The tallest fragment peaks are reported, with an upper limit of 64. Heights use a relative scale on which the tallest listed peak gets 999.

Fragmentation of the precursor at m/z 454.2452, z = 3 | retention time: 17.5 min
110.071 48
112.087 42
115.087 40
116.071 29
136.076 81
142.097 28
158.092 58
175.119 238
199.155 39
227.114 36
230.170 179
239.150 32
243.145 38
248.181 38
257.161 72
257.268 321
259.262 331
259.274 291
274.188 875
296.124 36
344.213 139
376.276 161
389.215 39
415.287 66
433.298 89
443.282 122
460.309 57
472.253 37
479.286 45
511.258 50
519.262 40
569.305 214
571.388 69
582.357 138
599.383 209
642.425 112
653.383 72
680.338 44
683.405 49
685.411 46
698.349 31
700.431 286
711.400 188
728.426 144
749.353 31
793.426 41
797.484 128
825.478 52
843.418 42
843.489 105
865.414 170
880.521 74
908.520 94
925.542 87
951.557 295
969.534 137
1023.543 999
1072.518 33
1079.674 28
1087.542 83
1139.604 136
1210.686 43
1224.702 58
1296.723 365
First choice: (+229.16)-NVREPM(+15.99)DVR
Assignment confidence: secure
Modifications: a TMT 6/10/11-plex tag on the N-terminus and oxidation on M6; Molecular formula: C53[13C]4H98N17[15N]O18S; Calculated monoisotopic mass: 1359.7132 Da; Error: +0.4 ppm; Explained intensity: 54%; Bond coverage: 8 of 8; Protein: Putative amino acid efflux protein YcgF (ycgF, P94381); Residues: 90-98; Protein's organism: Bacillus subtilis; Measured neutral mass: 1359.714 Da; Order not shown by the fragments: none
Peak identities: imm. R-NH3 112.087 | y1-NH3 158.092 | y1 175.119 | whole tag 230.170 | y2-NH3 257.161 | y2 274.188 | b1 344.213 | y3 389.215 | a2 415.287 | b2 443.282 | y4-CH4SO 472.253 | y5-CH4SO 569.305 | a3 571.388 | b3-NH3 582.357 | b3 599.383 | y6-CH4SO 698.349 | a4 700.431 | b4-NH3 711.400 | b4 728.426 | a5 797.484 | b5 825.478 | b6-CH4SO 908.520 | b7-CH4SO 1023.543 | b7 1087.542

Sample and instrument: Sample source (organism): Bacillus subtilis PY79. Proteins were proteolysed with trypsin. Tandem mass spectra were obtained on Orbitrap Fusion.